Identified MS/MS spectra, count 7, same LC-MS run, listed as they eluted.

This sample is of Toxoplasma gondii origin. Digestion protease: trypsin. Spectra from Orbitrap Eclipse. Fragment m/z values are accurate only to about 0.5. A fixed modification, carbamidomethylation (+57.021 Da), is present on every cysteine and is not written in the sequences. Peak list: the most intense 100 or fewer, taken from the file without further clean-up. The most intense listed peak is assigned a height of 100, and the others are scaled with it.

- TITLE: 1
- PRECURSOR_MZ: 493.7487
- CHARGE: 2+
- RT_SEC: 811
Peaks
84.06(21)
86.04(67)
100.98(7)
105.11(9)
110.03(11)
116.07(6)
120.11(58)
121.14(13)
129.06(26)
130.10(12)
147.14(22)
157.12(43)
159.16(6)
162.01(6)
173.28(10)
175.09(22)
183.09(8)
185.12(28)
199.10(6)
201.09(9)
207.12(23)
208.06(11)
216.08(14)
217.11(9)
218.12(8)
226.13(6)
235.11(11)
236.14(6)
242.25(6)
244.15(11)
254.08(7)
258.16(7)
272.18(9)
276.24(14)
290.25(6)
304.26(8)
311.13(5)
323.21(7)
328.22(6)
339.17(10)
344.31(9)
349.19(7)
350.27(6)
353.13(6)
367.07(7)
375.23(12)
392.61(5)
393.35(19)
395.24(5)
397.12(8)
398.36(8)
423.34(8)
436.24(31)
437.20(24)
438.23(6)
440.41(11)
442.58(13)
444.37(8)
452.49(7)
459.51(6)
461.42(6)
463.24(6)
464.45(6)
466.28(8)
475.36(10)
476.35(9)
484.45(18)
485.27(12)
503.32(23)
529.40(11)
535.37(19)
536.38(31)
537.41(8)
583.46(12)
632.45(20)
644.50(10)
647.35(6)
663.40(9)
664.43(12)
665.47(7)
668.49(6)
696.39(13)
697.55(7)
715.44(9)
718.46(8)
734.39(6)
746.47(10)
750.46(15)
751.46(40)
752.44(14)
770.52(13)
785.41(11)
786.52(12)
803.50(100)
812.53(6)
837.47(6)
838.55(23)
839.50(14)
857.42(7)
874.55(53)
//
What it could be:
1. EAAADGPTVR | good
Explained intensity: 13%
Observed mass: 985.483 Da
Fragment ions:
  157.12 y1-18
  175.09 y1
  183.09 b2-18
  201.09 b2
  244.15 a3
  254.08 b3-18
  272.18 b3
  375.23 y3
  529.40 y5
  644.50 y6
  715.44 y7
  786.52 y8
  812.53 b9
  857.42 y9

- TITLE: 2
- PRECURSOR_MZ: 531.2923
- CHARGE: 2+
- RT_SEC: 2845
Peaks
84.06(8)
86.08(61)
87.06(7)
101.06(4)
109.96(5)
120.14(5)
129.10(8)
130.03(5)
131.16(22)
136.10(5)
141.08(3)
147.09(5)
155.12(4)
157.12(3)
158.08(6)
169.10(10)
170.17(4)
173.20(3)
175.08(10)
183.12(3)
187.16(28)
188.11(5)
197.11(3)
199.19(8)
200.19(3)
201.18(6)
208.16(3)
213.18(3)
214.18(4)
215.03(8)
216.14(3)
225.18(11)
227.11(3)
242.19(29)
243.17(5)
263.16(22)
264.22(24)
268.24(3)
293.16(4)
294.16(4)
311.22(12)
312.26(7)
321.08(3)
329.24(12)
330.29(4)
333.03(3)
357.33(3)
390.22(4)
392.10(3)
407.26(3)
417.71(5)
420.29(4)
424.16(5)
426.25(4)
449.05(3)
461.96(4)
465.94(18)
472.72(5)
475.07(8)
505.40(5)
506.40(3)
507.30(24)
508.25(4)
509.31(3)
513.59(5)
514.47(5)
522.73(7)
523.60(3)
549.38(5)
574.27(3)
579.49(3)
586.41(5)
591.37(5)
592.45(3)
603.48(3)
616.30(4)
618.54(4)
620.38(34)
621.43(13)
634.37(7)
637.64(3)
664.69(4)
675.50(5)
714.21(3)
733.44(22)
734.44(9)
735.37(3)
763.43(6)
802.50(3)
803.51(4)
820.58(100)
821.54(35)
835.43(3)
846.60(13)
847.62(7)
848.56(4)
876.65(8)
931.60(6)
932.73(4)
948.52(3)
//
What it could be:
1. LQSILSNMR | firm
Explained intensity: 41%
Observed mass: 1060.570 Da
Fragment ions:
  157.12 y1-18
  175.08 y1
  214.18 a2
  225.18 b2-17
  242.19 b2
  311.22 b3-18
  329.24 b3
  420.29 y3
  465.94 y8-18^2
  475.07 y8^2
  507.30 y4
  508.25 y4 M+1
  620.38 y5
  621.43 y5 M+1
  733.44 y6
  734.44 y6 M+1
  802.50 y7-18
  820.58 y7
  821.54 y7 M+1
  948.52 y8

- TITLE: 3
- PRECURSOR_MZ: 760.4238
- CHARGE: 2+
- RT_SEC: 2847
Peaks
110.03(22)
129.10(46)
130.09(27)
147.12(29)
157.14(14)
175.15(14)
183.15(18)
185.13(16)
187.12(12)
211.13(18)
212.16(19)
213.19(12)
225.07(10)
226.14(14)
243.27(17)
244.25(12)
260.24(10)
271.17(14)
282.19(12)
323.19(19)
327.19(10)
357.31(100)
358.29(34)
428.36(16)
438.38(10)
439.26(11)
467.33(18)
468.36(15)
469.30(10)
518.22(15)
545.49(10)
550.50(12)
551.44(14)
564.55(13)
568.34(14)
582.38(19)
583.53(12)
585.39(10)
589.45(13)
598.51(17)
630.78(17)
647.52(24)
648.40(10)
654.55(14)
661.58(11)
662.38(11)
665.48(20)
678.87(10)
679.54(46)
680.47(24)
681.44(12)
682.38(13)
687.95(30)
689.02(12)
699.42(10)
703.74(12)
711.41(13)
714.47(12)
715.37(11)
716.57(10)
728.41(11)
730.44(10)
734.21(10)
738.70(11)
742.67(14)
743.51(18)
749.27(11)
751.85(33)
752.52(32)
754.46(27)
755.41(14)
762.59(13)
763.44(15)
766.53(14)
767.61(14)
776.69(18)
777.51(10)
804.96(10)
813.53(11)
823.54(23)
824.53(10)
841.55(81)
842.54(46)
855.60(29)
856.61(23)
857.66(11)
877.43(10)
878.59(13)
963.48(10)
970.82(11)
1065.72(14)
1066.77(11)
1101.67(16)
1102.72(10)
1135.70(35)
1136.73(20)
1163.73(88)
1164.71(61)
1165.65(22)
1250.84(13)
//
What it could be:
1. RNPVTWSPPQPLK | firm
Explained intensity: 43%
Observed mass: 1518.833 Da
Fragment ions:
  129.10 a1
  147.12 y1
  243.27 a2 or y2-17
  260.24 y2
  271.17 b2
  357.31 y3
  358.29 y3 M+1
  467.33 b4
  551.44 b5-17
  568.34 b5
  582.38 y5
  679.54 y6
  680.47 y6 M+1
  751.85 precursor-18^2
  754.46 b6
  755.41 b6 M+1
  766.53 y7
  823.54 b7-18
  824.53 b7-18 M+1
  841.55 b7
  842.54 b7 M+1
  1135.70 y10-17 or a10
  1163.73 b10
  1164.71 b10 M+1

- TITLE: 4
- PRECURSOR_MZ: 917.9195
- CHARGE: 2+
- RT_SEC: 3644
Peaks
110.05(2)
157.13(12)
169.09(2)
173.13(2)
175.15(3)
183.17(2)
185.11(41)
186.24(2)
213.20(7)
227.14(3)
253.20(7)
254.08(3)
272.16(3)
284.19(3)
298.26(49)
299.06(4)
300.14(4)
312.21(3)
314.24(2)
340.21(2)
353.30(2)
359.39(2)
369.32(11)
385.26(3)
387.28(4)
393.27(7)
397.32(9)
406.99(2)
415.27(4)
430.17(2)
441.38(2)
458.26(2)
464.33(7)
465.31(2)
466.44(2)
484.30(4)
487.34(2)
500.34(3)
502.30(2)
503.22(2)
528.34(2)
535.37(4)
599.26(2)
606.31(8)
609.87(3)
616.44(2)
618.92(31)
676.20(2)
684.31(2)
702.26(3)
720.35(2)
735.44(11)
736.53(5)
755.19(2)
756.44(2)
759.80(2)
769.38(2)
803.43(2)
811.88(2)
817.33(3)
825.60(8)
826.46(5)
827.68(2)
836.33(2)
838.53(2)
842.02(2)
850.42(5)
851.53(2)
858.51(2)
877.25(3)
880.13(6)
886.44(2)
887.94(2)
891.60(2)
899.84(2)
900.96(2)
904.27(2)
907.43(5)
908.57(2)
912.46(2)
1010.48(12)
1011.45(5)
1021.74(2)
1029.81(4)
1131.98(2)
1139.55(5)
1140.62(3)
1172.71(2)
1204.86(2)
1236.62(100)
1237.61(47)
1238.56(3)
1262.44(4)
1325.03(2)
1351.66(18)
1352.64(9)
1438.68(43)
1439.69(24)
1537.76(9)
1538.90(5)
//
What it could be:
1. ALLVSDPECDEAAASMR | firm
Explained intensity: 74%
Observed mass: 1833.824 Da
Fragment ions:
  157.13 a2 or y1-18
  175.15 y1
  185.11 b2
  298.26 b3
  369.32 a4
  393.27 y3
  397.32 b4
  464.33 y4
  465.31 y4 M+1
  484.30 b5
  535.37 y5
  606.31 y6
  618.92 y11^2
  735.44 y7
  736.53 y7 M+1
  825.60 b8
  826.46 b8 M+1
  850.42 y8
  851.53 y8 M+1
  1010.48 y9
  1011.45 y9 M+1
  1139.55 y10
  1140.62 y10 M+1
  1236.62 y11
  1237.61 y11 M+1
  1351.66 y12
  1352.64 y12 M+1
  1438.68 y13
  1439.69 y13 M+1
  1537.76 y14
  1538.90 y14 M+1

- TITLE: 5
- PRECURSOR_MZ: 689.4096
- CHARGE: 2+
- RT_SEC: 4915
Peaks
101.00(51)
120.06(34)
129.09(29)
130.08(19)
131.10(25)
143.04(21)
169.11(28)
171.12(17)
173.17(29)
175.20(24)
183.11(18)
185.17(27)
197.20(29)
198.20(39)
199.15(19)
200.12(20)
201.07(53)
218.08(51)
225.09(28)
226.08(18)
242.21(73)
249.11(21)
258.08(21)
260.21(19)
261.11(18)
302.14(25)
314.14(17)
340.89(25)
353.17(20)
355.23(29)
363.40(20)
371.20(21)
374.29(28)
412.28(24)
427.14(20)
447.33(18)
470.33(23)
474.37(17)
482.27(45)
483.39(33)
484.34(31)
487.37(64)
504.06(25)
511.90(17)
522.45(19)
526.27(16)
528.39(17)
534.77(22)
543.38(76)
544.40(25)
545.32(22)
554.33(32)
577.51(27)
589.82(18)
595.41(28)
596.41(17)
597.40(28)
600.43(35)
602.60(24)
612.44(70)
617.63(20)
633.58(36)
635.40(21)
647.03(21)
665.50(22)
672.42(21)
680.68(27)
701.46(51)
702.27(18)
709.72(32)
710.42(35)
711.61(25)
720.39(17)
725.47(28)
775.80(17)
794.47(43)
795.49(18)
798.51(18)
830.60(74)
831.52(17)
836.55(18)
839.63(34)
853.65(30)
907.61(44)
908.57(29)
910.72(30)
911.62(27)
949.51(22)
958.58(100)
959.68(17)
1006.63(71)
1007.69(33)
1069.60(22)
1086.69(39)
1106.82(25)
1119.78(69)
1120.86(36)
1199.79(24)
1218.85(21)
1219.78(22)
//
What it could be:
1. TVAPVSLLDPLPR | good
Explained intensity: 11%
Observed mass: 1376.805 Da
Fragment ions:
  173.17 a2
  175.20 y1
  183.11 b2-18
  201.07 b2
  412.28 y7^2
  482.27 y4
  554.33 y10^2
  597.40 y5
  680.68 precursor-18^2
  710.42 y6
  1106.82 y10 or b11

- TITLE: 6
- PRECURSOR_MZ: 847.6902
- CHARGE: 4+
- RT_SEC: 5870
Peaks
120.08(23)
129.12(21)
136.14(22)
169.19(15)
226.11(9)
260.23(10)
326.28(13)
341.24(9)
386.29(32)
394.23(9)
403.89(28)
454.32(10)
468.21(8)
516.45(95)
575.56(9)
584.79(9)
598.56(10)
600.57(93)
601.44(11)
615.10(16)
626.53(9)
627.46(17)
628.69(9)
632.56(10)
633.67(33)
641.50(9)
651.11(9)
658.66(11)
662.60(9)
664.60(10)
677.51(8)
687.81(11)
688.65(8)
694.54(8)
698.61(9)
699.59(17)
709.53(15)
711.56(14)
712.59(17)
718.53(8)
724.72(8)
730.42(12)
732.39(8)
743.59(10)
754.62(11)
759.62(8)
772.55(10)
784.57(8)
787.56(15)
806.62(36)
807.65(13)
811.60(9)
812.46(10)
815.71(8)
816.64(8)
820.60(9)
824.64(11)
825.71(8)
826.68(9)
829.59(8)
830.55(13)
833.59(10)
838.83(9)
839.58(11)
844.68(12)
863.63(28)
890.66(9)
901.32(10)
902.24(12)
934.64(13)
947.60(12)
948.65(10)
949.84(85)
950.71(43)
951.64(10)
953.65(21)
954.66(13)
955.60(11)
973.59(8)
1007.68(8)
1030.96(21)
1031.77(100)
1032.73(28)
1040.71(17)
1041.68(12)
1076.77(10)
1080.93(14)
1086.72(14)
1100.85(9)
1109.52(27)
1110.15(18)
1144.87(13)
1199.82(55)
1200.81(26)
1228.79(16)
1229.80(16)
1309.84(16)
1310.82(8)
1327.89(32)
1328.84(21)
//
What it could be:
1. KLPDGSLIEFAGVYPLDAAFDKPEDVPQDIK | firm
Explained intensity: 37%
Observed mass: 3386.732 Da
Fragment ions:
  120.08 imm(F)
  136.14 imm(Y)
  260.23 y2
  454.32 b4
  598.56 b6
  600.57 y5
  601.44 y5 M+1
  615.10 b12^2
  633.67 y17^3
  664.60 b13^2
  694.54 b7-17
  699.59 y6
  711.56 b7
  806.62 b8-18
  807.65 b8-18 M+1
  824.64 b8
  844.68 y15^2
  901.32 y16^2
  949.84 y17^2
  953.65 b9
  954.66 b9 M+1
  1040.71 y9
  1041.68 y9 M+1
  1080.93 y19^2
  1109.52 y20^2
  1144.87 y21^2
  1228.79 b12
  1309.84 b13-18
  1327.89 b13
  1328.84 b13 M+1

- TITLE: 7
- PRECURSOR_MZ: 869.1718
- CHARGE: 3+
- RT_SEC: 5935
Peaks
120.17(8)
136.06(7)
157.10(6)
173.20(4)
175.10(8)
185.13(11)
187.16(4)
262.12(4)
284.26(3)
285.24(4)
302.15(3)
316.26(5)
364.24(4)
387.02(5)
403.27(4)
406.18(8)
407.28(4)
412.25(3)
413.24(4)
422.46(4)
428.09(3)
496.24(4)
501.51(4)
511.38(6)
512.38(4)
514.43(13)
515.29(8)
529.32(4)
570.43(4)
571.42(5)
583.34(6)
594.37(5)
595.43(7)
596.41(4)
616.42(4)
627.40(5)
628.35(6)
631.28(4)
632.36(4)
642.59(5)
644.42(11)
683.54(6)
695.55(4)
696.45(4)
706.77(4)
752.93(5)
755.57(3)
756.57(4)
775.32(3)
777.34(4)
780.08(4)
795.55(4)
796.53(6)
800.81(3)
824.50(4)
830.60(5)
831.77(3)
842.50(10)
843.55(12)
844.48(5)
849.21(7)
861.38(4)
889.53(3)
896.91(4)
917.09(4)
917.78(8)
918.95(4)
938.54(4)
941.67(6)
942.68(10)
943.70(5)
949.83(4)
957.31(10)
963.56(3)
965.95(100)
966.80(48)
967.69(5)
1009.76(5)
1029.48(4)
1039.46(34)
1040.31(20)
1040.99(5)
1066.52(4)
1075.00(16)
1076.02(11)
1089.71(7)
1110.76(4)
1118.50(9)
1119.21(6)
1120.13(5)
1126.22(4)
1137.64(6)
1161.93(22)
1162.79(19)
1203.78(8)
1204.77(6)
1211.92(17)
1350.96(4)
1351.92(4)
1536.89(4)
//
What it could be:
1. AIVSSAFPPVARPVALQAFLPLQGR | firm
Explained intensity: 36%
Observed mass: 2604.494 Da
Fragment ions:
  120.17 imm(F)
  175.10 y1
  185.13 b2
  284.26 b3
  529.32 b6
  570.43 y5
  644.42 y18^3
  683.54 y6
  830.60 y7
  831.77 y7 M+1
  842.50 a9
  917.09 y17^2
  957.31 y18-17^2
  965.95 y18^2
  1029.48 y9
  1039.46 y19^2
  1075.00 y20^2
  1118.50 y21^2
  1161.93 y22^2